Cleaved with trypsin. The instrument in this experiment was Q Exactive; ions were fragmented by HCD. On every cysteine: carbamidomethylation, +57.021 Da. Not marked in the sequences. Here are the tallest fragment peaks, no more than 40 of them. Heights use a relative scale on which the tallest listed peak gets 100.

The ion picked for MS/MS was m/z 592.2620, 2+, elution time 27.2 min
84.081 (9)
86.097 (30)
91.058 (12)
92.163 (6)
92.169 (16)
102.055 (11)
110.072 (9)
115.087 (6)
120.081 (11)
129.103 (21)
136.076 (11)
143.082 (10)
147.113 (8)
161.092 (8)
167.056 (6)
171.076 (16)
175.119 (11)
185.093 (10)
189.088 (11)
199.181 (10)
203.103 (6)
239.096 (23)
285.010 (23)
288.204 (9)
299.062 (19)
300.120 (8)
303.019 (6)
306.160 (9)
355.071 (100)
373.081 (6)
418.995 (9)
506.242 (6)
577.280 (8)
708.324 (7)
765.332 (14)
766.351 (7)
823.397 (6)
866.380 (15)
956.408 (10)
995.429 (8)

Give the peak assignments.
y1 +R = 175.119, y2 +M = 306.160, y4 +AE = 506.242, y5 +A = 577.280, y6 +M = 708.324, y7 +G = 765.332, y8 +T = 866.380, y9 +E = 995.429, b2 +ST = 189.088, b2-18 = 171.076, b3-18 = 300.120, a2 = 161.092, E immonium = 102.055

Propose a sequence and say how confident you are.
STETGMAAEMR
Confidence: very high

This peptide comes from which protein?
Regulating synaptic membrane exocytosis protein 1 (Rims1, Q99NE5), residues 1240 to 1250.

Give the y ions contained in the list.
y1, y2, y4, y5, y6, y7, y8 and y9.